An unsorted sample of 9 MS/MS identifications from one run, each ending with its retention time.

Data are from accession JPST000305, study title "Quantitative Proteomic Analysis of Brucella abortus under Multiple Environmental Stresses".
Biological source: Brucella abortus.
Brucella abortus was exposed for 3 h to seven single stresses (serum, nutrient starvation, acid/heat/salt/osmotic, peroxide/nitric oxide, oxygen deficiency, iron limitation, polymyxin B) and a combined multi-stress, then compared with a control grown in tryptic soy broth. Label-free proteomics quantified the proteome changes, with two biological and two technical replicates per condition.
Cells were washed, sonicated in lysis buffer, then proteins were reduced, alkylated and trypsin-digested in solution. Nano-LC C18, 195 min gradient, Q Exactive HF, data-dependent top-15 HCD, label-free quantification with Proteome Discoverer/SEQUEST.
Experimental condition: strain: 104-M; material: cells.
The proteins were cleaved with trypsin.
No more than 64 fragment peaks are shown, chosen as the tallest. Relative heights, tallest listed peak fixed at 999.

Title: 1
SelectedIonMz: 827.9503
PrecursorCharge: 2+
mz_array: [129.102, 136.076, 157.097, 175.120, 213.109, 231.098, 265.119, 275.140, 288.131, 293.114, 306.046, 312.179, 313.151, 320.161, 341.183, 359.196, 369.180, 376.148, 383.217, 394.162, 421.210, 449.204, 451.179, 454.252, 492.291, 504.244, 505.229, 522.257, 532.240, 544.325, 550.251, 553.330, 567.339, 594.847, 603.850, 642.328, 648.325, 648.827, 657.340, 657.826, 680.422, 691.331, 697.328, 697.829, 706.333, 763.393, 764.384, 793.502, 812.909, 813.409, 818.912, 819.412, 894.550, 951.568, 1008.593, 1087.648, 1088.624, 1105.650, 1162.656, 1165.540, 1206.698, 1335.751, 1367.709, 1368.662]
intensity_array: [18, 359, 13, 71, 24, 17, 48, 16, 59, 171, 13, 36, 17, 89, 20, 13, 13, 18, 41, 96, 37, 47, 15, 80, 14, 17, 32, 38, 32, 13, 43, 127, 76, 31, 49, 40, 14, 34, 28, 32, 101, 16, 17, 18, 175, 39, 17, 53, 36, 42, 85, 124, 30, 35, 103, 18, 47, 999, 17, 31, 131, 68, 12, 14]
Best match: GVYETPGGTILLAAHR (confidence 0.99)
Assignments: a(2) at 129.102 | Imm-Y at 136.076 | b(2) at 157.097 | y(1) at 175.120 | int. ET at 231.098 | int. YE-CO at 265.119 | int. YE at 293.114 | y(2) at 312.179 | int. TPGG at 313.151 | b(3) at 320.161 | int. YET-H2O at 376.148 | y(3) at 383.217 | int. YET at 394.162 | a(4) at 421.210 | b(4) at 449.204 | y(4) at 454.252 | a(5) at 522.257 | b(5)-H2O at 532.240 | y(11)-H2O++ at 544.325 | b(5) at 550.251 | y(11)++ at 553.330 | y(5) at 567.339 | y(12)-H2O++ at 594.847 | y(12)++ at 603.850 | y(6) at 680.422 | y(7) at 793.502 | y(8) at 894.550 | y(9) at 951.568 | y(10) at 1008.593 | y(11)-H2O at 1087.648 | y(11)-NH3 at 1088.624 | y(11) at 1105.650 | y(12) at 1206.698 | y(13) at 1335.751
RT (min): 49.5

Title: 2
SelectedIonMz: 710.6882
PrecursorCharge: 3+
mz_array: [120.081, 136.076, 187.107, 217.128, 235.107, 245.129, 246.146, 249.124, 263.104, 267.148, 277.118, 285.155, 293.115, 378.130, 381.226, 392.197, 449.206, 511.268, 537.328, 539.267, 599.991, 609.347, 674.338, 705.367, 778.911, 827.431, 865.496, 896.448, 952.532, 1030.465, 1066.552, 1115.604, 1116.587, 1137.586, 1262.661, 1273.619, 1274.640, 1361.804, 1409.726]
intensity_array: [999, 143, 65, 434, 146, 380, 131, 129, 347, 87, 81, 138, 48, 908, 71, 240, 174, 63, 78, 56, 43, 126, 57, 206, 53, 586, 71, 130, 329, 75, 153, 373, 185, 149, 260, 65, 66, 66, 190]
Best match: FDDVPFFFYSSQLRPHK (confidence 0.99)
Assignments: Imm-F at 120.081 | Imm-Y at 136.076 | a(2) at 235.107 | int. PF at 245.129 | b(2) at 263.104 | y(2)-NH3 at 267.148 | b(3) at 378.130 | y(3) at 381.226 | int. PFF at 392.197 | y(4) at 537.328 | int. PFFF at 539.267 | y(11)++ at 705.367 | y(12)++ at 778.911 | y(13)++ at 827.431 | y(7) at 865.496 | y(8) at 952.532 | y(9) at 1115.604 | y(10) at 1262.661 | y(11) at 1409.726
RT (min): 65.8

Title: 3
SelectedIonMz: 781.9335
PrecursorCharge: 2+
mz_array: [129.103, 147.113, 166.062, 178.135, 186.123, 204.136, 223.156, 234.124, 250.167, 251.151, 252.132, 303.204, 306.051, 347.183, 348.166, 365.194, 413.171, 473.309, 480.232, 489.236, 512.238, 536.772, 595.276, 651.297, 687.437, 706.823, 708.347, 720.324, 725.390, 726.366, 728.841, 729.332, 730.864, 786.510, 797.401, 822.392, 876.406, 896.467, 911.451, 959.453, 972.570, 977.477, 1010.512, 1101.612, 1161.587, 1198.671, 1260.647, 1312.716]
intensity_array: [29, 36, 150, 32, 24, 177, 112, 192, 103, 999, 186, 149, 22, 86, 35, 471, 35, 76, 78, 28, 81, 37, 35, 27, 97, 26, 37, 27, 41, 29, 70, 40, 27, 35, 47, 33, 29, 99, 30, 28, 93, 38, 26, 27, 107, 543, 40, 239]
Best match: LHNPEGEVTIAVVGK (confidence 0.99)
Assignments: y(1)-H2O at 129.103 | y(1) at 147.113 | y(2)-H2O at 186.123 | y(2) at 204.136 | a(2) at 223.156 | b(2) at 251.151 | y(3) at 303.204 | b(3)-H2O at 347.183 | b(3)-NH3 at 348.166 | b(3) at 365.194 | int. PEGE at 413.171 | y(5) at 473.309 | b(9)-H2O++ at 480.232 | b(9)++ at 489.236 | int. PEGEV at 512.238 | b(10)-H2O++ at 536.772 | y(7) at 687.437 | y(14)++ at 725.390 | y(8) at 786.510 | b(8) at 876.406 | b(9)-H2O at 959.453 | y(10) at 972.570 | b(9) at 977.477 | y(11) at 1101.612 | b(11) at 1161.587 | y(12) at 1198.671 | b(12) at 1260.647 | y(13) at 1312.716
RT (min): 42.1

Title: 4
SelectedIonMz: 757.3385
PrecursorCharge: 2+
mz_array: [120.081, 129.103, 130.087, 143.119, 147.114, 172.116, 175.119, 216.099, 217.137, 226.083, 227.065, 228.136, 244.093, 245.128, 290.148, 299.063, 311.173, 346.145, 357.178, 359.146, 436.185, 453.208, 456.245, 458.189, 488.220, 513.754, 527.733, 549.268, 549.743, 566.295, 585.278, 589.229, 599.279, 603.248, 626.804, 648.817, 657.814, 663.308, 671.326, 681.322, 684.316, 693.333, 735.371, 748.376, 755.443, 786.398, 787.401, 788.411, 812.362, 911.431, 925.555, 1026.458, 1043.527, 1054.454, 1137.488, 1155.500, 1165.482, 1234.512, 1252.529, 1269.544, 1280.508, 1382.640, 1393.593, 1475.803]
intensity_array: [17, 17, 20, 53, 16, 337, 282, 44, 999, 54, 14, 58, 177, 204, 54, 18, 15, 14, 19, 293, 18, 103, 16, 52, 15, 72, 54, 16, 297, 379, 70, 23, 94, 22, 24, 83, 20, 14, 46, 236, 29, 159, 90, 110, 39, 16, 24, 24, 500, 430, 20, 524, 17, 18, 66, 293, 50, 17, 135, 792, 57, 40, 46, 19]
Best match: MINEDVMDLYDR (confidence 0.99)
Assignments: y(1) at 175.119 | int. NE-CO at 216.099 | a(2) at 217.137 | int. NE-H2O at 226.083 | int. IN at 228.136 | int. NE at 244.093 | y(2) at 290.148 | int. DVM at 346.145 | int. INE at 357.178 | y(3)-NH3 at 436.185 | y(3) at 453.208 | int. NEDV at 458.189 | b(4) at 488.220 | y(4)-NH3 at 549.268 | y(4) at 566.295 | b(5) at 603.248 | y(5)-H2O at 663.308 | y(5) at 681.322 | y(6) at 812.362 | y(7) at 911.431 | y(8) at 1026.458 | y(9)-H2O at 1137.488 | y(9) at 1155.500 | y(10)-NH3 at 1252.529 | y(10) at 1269.544 | y(11) at 1382.640
RT (min): 56.9

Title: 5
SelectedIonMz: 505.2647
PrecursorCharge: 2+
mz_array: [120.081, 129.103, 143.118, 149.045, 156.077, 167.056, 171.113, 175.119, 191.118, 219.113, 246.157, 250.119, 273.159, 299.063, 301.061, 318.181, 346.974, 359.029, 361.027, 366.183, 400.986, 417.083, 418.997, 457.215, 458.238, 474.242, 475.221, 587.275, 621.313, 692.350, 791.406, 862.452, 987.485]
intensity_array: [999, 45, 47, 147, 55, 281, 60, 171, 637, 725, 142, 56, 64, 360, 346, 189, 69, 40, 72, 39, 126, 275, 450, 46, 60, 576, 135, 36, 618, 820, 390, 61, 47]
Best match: FAVAFGGGGAR (confidence 0.99)
Assignments: Imm-F at 120.081 | int. AV-CO at 143.118 | int. AV at 171.113 | y(1) at 175.119 | a(2) at 191.118 | b(2) at 219.113 | y(2) at 246.157 | b(3) at 318.181 | y(6)-NH3 at 457.215 | y(6) at 474.242 | y(7) at 621.313 | y(8) at 692.350 | y(10) at 862.452
RT (min): 43.5

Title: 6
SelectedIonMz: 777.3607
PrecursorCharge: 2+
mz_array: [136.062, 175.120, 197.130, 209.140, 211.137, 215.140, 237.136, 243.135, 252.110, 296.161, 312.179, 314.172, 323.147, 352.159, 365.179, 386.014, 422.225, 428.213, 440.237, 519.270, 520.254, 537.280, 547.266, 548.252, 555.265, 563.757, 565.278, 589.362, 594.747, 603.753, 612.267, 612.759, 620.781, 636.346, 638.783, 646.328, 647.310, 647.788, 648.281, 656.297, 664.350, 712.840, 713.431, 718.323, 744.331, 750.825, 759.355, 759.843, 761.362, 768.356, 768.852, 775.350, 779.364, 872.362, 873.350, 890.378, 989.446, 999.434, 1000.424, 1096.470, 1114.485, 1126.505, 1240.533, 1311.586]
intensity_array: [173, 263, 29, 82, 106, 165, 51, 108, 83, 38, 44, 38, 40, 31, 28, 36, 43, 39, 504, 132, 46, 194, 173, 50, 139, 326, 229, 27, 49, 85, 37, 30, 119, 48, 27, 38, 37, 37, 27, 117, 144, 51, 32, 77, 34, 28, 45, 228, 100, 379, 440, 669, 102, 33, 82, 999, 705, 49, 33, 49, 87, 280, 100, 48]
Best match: ELANHVDGYDQHR (confidence 0.99)
Assignments: y(1) at 175.120 | int. HV-CO at 209.140 | a(2) at 215.140 | int. HV at 237.136 | b(2) at 243.135 | int. NH at 252.110 | b(3)-H2O at 296.161 | y(2) at 312.179 | b(3) at 314.172 | int. ANH at 323.147 | y(3)-H2O at 422.225 | b(4) at 428.213 | y(3) at 440.237 | a(5) at 537.280 | b(5)-H2O at 547.266 | b(5)-NH3 at 548.252 | y(4) at 555.265 | y(9)++ at 563.757 | b(5) at 565.278 | y(10)-NH3++ at 612.267 | y(10)++ at 620.781 | a(6) at 636.346 | b(6)-H2O at 646.328 | b(6)-NH3 at 647.310 | y(11)-NH3++ at 647.788 | y(11)++ at 656.297 | b(6) at 664.350 | y(12)++ at 712.840 | y(5) at 718.323 | b(7)-H2O at 761.362 | parent-H2O++ at 768.356 | parent-NH3++ at 768.852 | y(6) at 775.350 | b(7) at 779.364 | y(7)-H2O at 872.362 | y(7)-NH3 at 873.350 | y(7) at 890.378 | y(8) at 989.446 | b(10)-H2O at 1096.470 | b(10) at 1114.485 | y(9) at 1126.505 | y(11) at 1311.586
RT (min): 18.9

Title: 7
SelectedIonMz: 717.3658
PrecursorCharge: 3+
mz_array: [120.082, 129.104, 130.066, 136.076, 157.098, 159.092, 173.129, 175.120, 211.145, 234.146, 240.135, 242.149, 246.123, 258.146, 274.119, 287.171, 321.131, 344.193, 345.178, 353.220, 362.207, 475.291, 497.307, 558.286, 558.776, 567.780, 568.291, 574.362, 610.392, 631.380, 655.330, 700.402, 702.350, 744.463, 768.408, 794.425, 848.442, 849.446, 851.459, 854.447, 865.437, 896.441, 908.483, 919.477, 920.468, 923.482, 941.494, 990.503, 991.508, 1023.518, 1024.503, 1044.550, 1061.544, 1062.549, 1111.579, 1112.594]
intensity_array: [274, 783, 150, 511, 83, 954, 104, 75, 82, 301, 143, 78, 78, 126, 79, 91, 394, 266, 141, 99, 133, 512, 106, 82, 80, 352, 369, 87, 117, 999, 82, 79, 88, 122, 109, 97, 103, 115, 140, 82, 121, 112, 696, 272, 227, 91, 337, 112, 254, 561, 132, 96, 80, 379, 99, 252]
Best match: TGKPLLDESWDGGYGVIQSK (confidence 0.99)
Assignments: y(1)-H2O at 129.104 | Imm-Y at 136.076 | Imm-W at 159.092 | int. PL at 211.145 | y(2) at 234.146 | int. IQ at 242.149 | int. SW-CO at 246.123 | int. SW at 274.119 | b(3) at 287.171 | y(3)-H2O at 344.193 | y(3)-NH3 at 345.178 | y(3) at 362.207 | y(4) at 475.291 | b(5) at 497.307 | y(5) at 574.362 | b(6) at 610.392 | y(6) at 631.380 | int. PLLDES at 655.330 | y(7) at 794.425 | y(8) at 851.459 | b(8) at 854.447 | y(9) at 908.483 | b(9)-H2O at 923.482 | b(9) at 941.494 | y(10) at 1023.518
Further peaks fit a co-eluting peptide: GVTLAAASTLDGDLK [z=2] - b(2) at 157.098 | b(3) at 258.146 | y(8) at 848.442 | y(9) at 919.477 | y(11) at 1061.544
RT (min): 54.6

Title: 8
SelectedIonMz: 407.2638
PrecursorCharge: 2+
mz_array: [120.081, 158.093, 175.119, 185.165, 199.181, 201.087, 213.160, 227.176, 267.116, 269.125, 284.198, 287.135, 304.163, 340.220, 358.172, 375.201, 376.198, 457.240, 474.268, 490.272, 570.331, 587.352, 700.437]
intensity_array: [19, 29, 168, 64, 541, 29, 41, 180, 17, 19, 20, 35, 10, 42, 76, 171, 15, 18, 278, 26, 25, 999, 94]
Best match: LILVAER (confidence 0.99)
Assignments: y(1)-NH3 at 158.093 | y(1) at 175.119 | int. LV-CO at 185.165 | a(2) at 199.181 | int. AE at 201.087 | int. LV at 213.160 | b(2) at 227.176 | int. LVA at 284.198 | y(2)-NH3 at 287.135 | y(2) at 304.163 | y(3)-NH3 at 358.172 | y(3) at 375.201 | y(4)-NH3 at 457.240 | y(4) at 474.268 | y(5)-NH3 at 570.331 | y(5) at 587.352 | y(6) at 700.437
RT (min): 39.6

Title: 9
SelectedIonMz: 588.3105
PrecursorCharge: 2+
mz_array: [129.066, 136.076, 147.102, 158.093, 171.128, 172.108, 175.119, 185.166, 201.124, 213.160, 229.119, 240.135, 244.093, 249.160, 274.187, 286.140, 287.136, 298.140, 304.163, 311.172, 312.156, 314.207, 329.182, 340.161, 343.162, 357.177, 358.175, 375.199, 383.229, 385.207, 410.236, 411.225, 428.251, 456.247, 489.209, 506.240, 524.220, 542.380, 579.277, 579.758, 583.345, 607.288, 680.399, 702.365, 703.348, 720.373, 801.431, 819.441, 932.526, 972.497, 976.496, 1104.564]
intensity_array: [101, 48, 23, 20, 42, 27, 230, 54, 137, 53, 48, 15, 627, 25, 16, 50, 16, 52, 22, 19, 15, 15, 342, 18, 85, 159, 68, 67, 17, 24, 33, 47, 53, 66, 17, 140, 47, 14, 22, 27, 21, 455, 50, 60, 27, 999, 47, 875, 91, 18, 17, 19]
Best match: AGDIVLTMAER (confidence 0.99)
Assignments: b(2) at 129.066 | y(1)-NH3 at 158.093 | y(1) at 175.119 | int. IV-CO at 185.166 | int. DI-CO at 201.124 | int. IV at 213.160 | int. DI at 229.119 | b(3) at 244.093 | int. GDI at 286.140 | y(2)-NH3 at 287.136 | y(2) at 304.163 | int. VLT at 314.207 | a(4) at 329.182 | b(4) at 357.177 | y(3)-NH3 at 358.175 | y(3) at 375.199 | int. GDIV at 385.207 | a(5) at 428.251 | b(5) at 456.247 | y(4)-NH3 at 489.209 | y(4) at 506.240 | y(5) at 607.288 | y(6)-H2O at 702.365 | y(6)-NH3 at 703.348 | y(6) at 720.373 | y(7) at 819.441 | y(8) at 932.526
RT (min): 49.1